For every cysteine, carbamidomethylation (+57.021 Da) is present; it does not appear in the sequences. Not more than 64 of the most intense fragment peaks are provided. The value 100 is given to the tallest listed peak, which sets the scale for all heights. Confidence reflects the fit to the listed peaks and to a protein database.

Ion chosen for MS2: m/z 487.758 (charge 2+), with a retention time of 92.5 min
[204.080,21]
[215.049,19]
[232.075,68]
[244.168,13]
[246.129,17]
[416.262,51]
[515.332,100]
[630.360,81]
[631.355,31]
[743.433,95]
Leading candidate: ACLDVGLAR
Assignment confidence: 99%
Could also be: none close
Modified residues: only the fixed ones
Monoisotopic mass: 973.5015 Da
Bond coverage: 4 of 8
Fragment matches: y4 at 416.262, y5 at 515.332, y6 at 630.360, y7 at 743.433, b2 at 232.075, a2 at 204.080

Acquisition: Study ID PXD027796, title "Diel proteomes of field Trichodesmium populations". Enzyme used for proteolysis: trypsin. Acquisition was done on Q Exactive HF.